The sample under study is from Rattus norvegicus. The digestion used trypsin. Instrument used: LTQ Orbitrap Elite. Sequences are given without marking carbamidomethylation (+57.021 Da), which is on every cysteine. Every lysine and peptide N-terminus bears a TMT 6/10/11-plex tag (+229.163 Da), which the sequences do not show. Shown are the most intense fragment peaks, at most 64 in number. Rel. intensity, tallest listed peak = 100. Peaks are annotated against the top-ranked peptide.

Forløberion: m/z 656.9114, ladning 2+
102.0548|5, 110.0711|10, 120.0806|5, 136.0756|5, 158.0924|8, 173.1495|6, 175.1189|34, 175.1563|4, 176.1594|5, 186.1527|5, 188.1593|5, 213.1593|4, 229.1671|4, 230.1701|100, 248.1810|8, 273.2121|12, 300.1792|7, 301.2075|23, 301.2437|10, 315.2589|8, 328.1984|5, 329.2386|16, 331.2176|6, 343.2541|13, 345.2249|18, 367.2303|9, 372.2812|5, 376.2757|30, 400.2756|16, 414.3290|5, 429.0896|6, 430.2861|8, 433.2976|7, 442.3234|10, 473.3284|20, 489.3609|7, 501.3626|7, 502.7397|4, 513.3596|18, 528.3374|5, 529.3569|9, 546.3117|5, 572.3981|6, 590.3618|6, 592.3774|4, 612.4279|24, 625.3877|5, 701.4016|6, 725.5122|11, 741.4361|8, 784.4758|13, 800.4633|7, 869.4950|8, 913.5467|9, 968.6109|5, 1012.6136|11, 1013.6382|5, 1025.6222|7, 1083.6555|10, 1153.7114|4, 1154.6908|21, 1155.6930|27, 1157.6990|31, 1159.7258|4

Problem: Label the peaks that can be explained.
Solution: tag ion 230.1701 | y1+ 175.1189 | b4+ 612.4279 | b1+ 301.2075 | b3+ 513.3596 | y3+ 345.2249 | b2+ 400.2756 | a1+ 273.2121 | y9+ 1012.6136 | b5+ 725.5122 | y8+ 913.5467 | y1-NH3+ 158.0924 | y7+ 800.4633 | b8+ 1025.6222 | a2+ 372.2812 | imm. E 102.0548 | y3-NH3+ 328.1984

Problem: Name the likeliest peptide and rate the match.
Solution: AVIVLNEGIR
Confidence: 0.99
Next best: none found

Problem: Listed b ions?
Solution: b1, b2, b3, b4, b5 and b8.

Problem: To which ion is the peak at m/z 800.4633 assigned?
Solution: m/z 800.4633 is identified as y7+, representing the last 7 residues (VLNEGIR), charge 1+.

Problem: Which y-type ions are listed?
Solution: y1, y3, y7, y8 and y9.

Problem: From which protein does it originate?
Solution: Carboxypeptidase D (Cpd, Q9JHW1), residues 1228 to 1237.